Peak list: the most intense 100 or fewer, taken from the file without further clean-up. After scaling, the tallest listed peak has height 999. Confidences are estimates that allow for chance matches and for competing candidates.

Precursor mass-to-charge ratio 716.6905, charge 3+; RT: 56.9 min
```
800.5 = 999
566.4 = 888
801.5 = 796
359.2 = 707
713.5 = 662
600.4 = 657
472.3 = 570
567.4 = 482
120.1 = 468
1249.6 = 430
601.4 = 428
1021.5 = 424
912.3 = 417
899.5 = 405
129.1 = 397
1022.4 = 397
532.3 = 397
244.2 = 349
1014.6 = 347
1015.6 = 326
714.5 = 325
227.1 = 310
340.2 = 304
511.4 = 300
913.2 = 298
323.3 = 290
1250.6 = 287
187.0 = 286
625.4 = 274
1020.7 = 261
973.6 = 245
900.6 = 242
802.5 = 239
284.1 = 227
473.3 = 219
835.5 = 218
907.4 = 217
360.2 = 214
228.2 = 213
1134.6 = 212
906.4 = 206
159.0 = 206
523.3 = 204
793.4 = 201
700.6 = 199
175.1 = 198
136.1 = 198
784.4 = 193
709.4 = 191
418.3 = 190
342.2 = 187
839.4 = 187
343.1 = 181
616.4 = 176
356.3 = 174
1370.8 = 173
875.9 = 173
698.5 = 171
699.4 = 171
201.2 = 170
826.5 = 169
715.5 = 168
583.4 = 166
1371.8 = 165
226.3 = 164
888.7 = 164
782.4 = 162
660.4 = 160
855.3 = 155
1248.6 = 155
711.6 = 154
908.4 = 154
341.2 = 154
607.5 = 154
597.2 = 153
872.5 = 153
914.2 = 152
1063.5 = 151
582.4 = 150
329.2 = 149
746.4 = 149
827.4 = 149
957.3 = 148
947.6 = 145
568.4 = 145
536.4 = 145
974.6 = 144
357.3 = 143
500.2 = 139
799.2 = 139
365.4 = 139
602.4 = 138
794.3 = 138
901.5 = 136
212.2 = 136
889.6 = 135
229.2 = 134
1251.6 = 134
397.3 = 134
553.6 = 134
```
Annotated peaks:
175.1: y1 +R
359.2: y3 +PS
472.3: y4 +L
600.4: y5 +Q
713.5: y6 +L
800.5: y7 +S
899.5: y8 +V
1014.6: y9 +D
187.0: b2 +DA
284.1: b3 +P
793.4: b7
397.3: b7^2
906.4: b8 +L
1248.6: b11 +NLD
244.2: y2-18
342.2: y3-17
582.4: y5-18
782.4: y7-18
360.2: y3 iso1
473.3: y4 iso1
714.5: y6 iso1
900.6: y8 iso1
Top hit: DAPDHQELNLDVSLQLPSR selected as M+1
P(correct): 90%
Other candidates: nothing close
Mods: none; Precursor neutral mass: 2147.050 Da (M+1 peak)

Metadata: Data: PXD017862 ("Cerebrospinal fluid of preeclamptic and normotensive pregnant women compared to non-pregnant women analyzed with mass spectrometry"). Origin (species): Homo sapiens. Conditions of this sample: material: cerebrospinal fluid. The proteins underwent trypsin digestion. The data come from Orbitrap Fusion Lumos. Low-resolution MS/MS; allow 0.5 m/z on fragment masses.